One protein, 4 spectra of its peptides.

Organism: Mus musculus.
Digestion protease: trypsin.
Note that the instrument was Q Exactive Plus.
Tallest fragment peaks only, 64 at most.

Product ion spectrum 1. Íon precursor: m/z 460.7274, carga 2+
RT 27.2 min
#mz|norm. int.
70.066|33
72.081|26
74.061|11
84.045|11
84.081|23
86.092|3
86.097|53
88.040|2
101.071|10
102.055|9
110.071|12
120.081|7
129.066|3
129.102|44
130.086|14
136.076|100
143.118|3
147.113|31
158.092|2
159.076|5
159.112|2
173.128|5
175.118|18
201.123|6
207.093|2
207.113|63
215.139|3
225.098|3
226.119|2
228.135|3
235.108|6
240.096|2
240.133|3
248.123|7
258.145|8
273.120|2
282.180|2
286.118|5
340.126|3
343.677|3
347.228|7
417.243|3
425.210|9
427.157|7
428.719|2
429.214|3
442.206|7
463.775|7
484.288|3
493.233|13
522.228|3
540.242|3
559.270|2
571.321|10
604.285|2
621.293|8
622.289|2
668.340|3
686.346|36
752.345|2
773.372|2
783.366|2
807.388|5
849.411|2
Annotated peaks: {"immonium Y": 136.076, "a(2)+": 207.113, "immonium L/I": 86.097, "y(1)-H2O+": 129.102, "y(6)+": 686.346, "y(1)+": 147.113, "immonium K-NH3": 84.081, "y(1)-NH3+": 130.086, "immonium H": 110.071, "y(5)+": 571.321, "y(7)++": 425.210, "y(3)+": 347.228, "internal DSHS": 427.157, "internal SL": 201.123, "b(2)+": 235.108, "internal SL-CO": 173.128, "internal DSH": 340.126, "internal SH": 225.098, "y(6)++": 343.677, "y(6)-H2O+": 668.340, "y(4)+": 484.288, "immonium D": 88.040, "y(7)+": 849.411}
Hits:
1. AYDSHSLK - 99%

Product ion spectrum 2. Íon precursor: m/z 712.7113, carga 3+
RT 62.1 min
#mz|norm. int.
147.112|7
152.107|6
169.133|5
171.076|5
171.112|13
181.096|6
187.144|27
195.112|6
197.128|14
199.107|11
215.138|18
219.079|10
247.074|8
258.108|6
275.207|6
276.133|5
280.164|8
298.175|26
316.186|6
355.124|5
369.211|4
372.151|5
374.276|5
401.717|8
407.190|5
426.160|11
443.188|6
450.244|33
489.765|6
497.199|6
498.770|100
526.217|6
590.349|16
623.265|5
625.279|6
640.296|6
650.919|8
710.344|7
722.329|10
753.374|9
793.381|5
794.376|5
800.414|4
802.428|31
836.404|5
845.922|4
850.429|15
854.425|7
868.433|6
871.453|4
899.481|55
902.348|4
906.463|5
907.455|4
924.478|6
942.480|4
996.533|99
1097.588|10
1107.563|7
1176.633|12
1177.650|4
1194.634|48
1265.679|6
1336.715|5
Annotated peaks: {"y(9)++": 498.770, "y(9)+": 996.533, "y(8)+": 899.481, "y(11)+": 1194.634, "y(8)++": 450.244, "y(7)+": 802.428, "a(2)+": 187.144, "b(3)-H2O+": 298.175, "b(2)+": 215.138, "y(5)+": 590.349, "b(2)-H2O+": 197.128, "internal PT-CO": 171.112, "y(11)-H2O+": 1176.633, "internal PT": 199.107, "y(10)+": 1097.588, "y(15)-NH3++": 753.374, "y(7)++": 401.717, "y(17)++": 854.425, "y(1)+": 147.112, "b(10)-H2O+": 924.478, "internal GEA": 258.108, "b(3)+": 316.186, "internal PPDSEV": 625.279, "y(12)+": 1265.679, "internal PT-H2O": 181.096, "y(2)+": 275.207, "y(9)-H2O++": 489.765, "internal PP": 195.112, "internal PPPD": 407.190, "internal PPPDSE": 623.265, "y(13)+": 1336.715, "internal ANGE": 372.151, "y(3)+": 374.276, "b(9)+": 871.453, "b(8)+": 800.414, "b(10)+": 942.480, "y(17)-NH3++": 845.922}
Hits:
1. LTTLANGEAAPTPPPDSEVKK - 99%

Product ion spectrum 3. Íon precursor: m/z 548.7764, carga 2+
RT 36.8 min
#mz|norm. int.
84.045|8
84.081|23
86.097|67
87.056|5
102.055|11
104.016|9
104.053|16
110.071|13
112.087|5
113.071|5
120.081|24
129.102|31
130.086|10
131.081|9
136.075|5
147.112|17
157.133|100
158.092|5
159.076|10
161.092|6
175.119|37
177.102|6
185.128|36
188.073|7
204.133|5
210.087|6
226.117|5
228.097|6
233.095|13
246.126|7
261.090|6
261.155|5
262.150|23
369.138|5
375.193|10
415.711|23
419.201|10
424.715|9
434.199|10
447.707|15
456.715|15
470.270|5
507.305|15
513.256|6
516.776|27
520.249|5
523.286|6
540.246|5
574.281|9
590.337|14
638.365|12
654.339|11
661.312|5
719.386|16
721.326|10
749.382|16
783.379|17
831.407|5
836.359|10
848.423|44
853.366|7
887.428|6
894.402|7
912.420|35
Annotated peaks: {"a(2)+": 157.133, "immonium L/I": 86.097, "y(7)-CH4SO+": 848.423, "y(1)+": 175.119, "b(2)+": 185.128, "y(7)+": 912.420, "prec-CH4SO++": 516.776, "immonium F": 120.081, "immonium K-NH3": 84.081, "y(6)+": 783.379, "immonium M": 104.053, "y(6)-CH4SO+": 719.386, "y(4)+": 507.305, "y(7)++": 456.715, "y(7)-H2O++": 447.707, "y(5)-CH4SO+": 590.337, "y(5)+": 654.339, "immonium E": 102.055, "y(7)-CH4SO++": 424.715, "immonium E-H2O": 84.045, "y(8)++": 513.256, "y(1)-NH3+": 158.092, "immonium R-NH3": 112.087}
Hits:
1. AIEEM(ox)GFKR - 99%

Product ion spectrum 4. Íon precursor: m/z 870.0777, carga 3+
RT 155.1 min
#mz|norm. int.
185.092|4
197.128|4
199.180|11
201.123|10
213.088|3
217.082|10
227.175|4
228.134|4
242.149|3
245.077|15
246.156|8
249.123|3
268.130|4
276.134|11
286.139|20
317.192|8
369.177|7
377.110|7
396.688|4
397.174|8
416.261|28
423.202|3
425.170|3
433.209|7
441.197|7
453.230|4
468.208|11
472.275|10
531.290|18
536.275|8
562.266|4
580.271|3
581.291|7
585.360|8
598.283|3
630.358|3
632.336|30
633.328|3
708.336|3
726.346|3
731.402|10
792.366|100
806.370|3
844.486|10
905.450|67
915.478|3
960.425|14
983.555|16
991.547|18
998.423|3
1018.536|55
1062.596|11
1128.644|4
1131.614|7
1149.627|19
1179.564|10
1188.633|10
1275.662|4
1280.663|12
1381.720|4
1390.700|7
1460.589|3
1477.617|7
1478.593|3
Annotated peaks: {"y(7)+": 792.366, "y(8)+": 905.450, "y(9)+": 1018.536, "y(6)+": 632.336, "y(4)+": 416.261, "b(3)-H2O+": 286.139, "y(5)+": 531.290, "internal IL-CO": 199.180, "internal FQ": 276.134, "internal TD": 217.082, "y(11)+": 1188.633, "y(3)+": 317.192, "y(2)+": 246.156, "y(10)+": 1131.614, "b(13)+": 1477.617, "y(13)+": 1390.700, "b(4)-H2O+": 433.209, "internal C(cam)TD": 377.110, "y(8)++": 453.230, "b(2)-H2O+": 185.092, "y(12)+": 1275.662, "y(7)++": 396.688, "internal IL": 227.175, "b(13)-NH3+": 1460.589, "internal TF": 249.123, "b(6)+": 726.346, "b(5)+": 598.283, "b(5)-H2O+": 580.271, "internal VAA": 242.149, "b(6)-H2O+": 708.336, "internal FFQ": 423.202}
Hits:
1. TTTFFQFC(cam)NADSGILLC(cam)TDVAAR - 99%

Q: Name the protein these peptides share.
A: ATP-dependent RNA helicase DDX18 (Ddx18, Q8K363).

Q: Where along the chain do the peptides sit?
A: LTTLANGEAAPTPPPDSEVKK (90-110), AIEEMGFKR (183-191), TTTFFQFCNADSGILLCTDVAAR (455-477), AYDSHSLK (579-586).

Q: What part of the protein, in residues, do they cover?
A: covered=61; length=660 residues; coverage=9%